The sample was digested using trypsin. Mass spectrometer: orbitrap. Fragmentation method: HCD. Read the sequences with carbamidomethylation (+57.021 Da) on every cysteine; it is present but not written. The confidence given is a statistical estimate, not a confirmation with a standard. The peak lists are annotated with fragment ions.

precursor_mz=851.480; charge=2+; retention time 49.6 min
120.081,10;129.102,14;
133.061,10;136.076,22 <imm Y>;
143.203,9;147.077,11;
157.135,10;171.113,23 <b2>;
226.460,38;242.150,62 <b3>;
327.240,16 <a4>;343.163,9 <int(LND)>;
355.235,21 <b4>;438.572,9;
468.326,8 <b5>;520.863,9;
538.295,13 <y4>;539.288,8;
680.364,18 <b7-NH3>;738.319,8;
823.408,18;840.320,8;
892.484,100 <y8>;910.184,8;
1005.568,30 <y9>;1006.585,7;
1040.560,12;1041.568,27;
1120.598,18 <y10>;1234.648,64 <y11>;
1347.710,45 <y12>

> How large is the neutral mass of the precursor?
1700.945 Da = 2 × (m/z − 1.00728).

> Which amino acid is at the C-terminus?
Arginine, i.e. R.

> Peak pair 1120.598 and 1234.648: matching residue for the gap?
Subtraction gives 114.050, which matches the residue mass of asparagine (N) (114.043).

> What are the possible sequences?
VAAILNDLPSAVYISR (99%)

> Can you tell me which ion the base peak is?
The ion y8 accounts for m/z 892.484: the last 8 residues (PSAVYISR), charge 1+.